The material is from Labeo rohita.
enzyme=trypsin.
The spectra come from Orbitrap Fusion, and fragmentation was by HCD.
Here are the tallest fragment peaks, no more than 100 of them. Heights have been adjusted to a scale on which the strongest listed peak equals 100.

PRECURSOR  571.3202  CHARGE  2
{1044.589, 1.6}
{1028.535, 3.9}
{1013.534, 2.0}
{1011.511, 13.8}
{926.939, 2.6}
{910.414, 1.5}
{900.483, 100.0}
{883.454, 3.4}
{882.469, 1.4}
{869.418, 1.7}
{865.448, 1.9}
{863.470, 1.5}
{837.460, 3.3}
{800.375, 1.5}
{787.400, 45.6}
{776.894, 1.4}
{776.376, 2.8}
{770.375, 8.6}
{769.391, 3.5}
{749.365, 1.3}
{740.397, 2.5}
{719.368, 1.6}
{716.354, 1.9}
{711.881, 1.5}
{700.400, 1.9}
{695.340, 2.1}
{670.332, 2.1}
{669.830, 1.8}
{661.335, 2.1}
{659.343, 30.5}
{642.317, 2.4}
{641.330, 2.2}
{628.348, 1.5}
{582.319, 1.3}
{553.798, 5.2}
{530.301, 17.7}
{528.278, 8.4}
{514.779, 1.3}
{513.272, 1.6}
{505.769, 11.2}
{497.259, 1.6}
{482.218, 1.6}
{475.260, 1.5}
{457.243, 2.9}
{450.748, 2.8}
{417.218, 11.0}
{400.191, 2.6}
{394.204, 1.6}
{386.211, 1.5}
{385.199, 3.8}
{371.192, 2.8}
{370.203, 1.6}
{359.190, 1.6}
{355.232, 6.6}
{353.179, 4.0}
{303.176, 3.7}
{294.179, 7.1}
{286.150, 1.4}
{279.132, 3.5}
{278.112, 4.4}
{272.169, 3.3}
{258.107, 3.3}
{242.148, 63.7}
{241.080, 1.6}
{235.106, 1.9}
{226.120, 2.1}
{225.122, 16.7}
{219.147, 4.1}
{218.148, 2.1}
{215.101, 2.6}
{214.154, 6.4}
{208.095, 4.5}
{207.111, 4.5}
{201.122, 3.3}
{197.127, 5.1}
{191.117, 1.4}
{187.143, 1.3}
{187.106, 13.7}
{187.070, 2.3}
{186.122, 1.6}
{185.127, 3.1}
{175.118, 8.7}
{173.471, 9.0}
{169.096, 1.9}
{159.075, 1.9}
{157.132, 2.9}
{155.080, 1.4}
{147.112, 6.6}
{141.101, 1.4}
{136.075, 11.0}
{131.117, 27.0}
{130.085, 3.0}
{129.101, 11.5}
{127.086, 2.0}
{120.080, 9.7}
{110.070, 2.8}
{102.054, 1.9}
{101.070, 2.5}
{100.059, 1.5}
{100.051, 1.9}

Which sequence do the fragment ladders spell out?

Precursor record: m/z 571.3202 | charge 2+ | neutral mass 1140.626 Da.

y ladder as read from the C-terminus, with water plus a proton (19.018) as the base:
y1 175.118: +156.100 = R
y2 303.176: +128.058 = Q
y3 417.218: +114.042 = N
y4 530.301: +113.083 = L/I
y5 659.343: +129.042 = E
y6 787.400: +128.057 = Q
y7 900.483: +113.083 = L/I
y8 1028.535: +128.052 = Q
Final y -> MH+: 113.10 = L/I

For the b series, read from the N-terminus and start from a proton (1.007):
b2 242.148: +241.141 = a gap that may be L/I + Q (this step gives no order)
b3 355.232: +113.084 = L/I

Match: LQLQELNQR, calculated mass 1140.625 Da. Note that the steps do not separate L from I.

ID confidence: 99%
Peak identities: Q immonium = 101.070 | E immonium = 102.054 | y1 = 175.118 | a2 = 214.154 | b2-17 = 225.122 | b2 = 242.148 | int(QE) = 258.107 | y2-17 = 286.150 | y2 = 303.176 | int(LQE-18) = 353.179 | b3 = 355.232 | int(QLQ) = 370.203 | int(LQE) = 371.192 | y6-18^2 = 385.199 | y6^2 = 394.204 | y3-17 = 400.191 | y3 = 417.218 | y7^2 = 450.748 | y8-18^2 = 505.769 | y4-17 = 513.272 | y8^2 = 514.779 | y4 = 530.301 | y5-18 = 641.330 | y5-17 = 642.317 | y5 = 659.343 | y6-18 = 769.391 | y6-17 = 770.375 | y6 = 787.400 | y7-18 = 882.469 | y7-17 = 883.454 | y7 = 900.483 | y8-17 = 1011.511 | y8 = 1028.535